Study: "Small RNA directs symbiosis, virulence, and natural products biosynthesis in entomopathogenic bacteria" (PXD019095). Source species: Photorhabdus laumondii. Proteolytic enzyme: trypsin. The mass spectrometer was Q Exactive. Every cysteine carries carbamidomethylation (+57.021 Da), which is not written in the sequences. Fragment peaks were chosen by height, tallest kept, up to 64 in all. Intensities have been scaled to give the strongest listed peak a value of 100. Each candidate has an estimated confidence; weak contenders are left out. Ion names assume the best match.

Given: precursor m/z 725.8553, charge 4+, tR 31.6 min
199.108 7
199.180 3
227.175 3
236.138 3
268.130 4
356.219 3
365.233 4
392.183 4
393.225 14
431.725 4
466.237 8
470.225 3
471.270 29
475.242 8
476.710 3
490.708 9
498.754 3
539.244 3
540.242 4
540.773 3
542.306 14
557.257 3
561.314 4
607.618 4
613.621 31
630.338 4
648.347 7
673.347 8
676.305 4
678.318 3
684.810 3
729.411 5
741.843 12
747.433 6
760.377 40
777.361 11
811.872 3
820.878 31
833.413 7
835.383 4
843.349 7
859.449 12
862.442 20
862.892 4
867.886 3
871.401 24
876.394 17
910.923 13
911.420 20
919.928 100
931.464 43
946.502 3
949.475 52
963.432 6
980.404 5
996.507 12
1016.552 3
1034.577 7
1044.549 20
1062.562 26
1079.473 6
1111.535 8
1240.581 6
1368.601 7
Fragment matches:
internal PT	199.11
y5²⁺	236.14
a4	365.23
b4	393.23
b9²⁺	431.73
b10-H2O²⁺	466.24
internal PASVD	470.23
y5	471.27
b10²⁺	475.24
y10²⁺	498.75
y6	542.31
internal PASVDS	557.26
b6	561.31
y18³⁺	613.62
b7-H2O	630.34
b7	648.35
y7	673.35
y13-NH3²⁺	676.31
b8-H2O	729.41
y14²⁺	741.84
y8	760.38
y15²⁺	777.36
y16-H2O²⁺	811.87
y16²⁺	820.88
y9	859.45
b9	862.44
y17-NH3²⁺	862.89
y17²⁺	871.40
y18-H2O²⁺	910.92
y18-NH3²⁺	911.42
y18²⁺	919.93
b10-H2O	931.46
b10	949.48
y10	996.51
a11	1034.58
b11-H2O	1044.55
b11	1062.56
y11	1111.54
y12	1240.58
Top candidate: ALAHPASVDSLPTSANQEDHVSMAPAAGR [high, 99%]
Molecular formula: C121H194N38O43S; Explained intensity: 84%; Cleavages seen: 18 of 28; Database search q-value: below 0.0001; From protein: Histidine ammonia-lyase (hutH, Q7N296)